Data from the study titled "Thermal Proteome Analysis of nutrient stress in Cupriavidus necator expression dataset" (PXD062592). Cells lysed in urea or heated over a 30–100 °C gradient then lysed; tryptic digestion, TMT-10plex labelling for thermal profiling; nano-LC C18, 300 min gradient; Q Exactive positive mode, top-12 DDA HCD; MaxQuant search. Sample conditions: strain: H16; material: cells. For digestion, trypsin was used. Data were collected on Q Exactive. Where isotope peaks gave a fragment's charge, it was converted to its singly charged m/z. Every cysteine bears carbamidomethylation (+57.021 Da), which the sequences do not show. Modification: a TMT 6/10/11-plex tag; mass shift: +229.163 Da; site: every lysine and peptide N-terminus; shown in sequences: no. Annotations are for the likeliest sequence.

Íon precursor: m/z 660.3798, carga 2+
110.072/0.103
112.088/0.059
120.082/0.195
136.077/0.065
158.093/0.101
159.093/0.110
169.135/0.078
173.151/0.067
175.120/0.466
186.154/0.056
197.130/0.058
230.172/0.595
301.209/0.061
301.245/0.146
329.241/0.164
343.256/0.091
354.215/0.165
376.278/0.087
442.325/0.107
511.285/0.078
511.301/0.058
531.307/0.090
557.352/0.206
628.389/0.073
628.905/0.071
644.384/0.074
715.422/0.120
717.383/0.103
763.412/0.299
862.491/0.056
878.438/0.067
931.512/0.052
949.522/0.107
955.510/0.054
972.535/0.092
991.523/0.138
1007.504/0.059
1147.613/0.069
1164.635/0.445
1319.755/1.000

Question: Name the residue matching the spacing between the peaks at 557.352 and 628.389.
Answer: The step is 71.037; alanine (A) has residue mass 71.037 and matches it.

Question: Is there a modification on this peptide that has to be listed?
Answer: No.

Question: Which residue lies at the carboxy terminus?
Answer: Arginine (R)

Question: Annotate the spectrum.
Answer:
- imm(R-NH3), 112.088
- imm(F), 120.082
- y1-NH3, 158.093
- int PV-CO, 169.135
- y1, 175.120
- int PV, 197.130
- intact tag, 230.172
- a1, 301.245
- b1, 329.241
- y3-NH3, 354.215
- b2, 442.325
- b3, 557.352
- b4, 628.389
- b5, 715.422
- y7, 763.412
- b6, 862.491
- y8, 878.438
- b7-H2O, 931.512
- b7, 949.522
- y9, 991.523
- parent, 1319.755

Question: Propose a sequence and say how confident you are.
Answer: VLDASFSPVR
Assignment confidence: 0.99

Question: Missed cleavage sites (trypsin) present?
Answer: No site was missed.

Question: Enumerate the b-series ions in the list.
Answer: b1, b2, b3, b4, b5, b6 and b7.

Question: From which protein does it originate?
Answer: DNA-directed RNA polymerase subunit alpha (rpoA, Q0K645), residues 168 to 177.

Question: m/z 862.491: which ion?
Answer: The ion b6 gives the peak at m/z 862.491; it corresponds to the first 6 residues (VLDASF), charge 1+.